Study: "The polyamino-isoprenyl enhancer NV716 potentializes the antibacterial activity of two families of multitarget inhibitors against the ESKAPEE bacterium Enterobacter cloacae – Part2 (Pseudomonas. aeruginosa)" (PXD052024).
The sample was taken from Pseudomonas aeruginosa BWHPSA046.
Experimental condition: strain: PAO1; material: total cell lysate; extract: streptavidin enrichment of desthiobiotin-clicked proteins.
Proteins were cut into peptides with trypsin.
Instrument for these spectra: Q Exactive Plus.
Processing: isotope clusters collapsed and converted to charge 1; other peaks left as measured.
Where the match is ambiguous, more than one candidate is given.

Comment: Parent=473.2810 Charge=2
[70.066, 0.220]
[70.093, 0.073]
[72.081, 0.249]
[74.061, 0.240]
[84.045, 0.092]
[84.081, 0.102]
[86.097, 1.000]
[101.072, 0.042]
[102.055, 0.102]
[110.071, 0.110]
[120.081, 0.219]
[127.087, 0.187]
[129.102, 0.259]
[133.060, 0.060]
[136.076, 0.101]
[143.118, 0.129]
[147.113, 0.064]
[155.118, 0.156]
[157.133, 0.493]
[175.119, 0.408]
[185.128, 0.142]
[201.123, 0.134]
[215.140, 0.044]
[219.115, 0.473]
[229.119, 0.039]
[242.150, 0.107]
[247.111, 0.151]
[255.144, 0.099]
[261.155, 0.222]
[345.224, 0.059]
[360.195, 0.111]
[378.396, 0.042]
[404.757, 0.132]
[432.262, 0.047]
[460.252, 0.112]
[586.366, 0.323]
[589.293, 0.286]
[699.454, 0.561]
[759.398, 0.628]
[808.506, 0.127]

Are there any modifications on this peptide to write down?
Yes; oxidation on M1.

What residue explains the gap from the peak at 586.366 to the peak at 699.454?
The peaks are 113.088 apart, matching leucine or isoleucine (L/I) with residue mass 113.084.

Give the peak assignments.
175.12 -> y1 +R; 345.22 -> y3 +AV; 586.37 -> y5 +LQ; 699.45 -> y6 +L; 247.11 -> b2 +M[Oxidation]V; 360.20 -> b3 +L; 219.12 -> a2; 242.15 -> internal LQ; 72.08 -> imm. V; 84.05 -> imm. Q-NH3; 86.10 -> imm. L/I; 101.07 -> imm. Q

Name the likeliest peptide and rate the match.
{"M[Oxidation]VLLQAVR": "95%"}

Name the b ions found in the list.
b2 and b3.

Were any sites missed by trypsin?
Missed cleavages: none.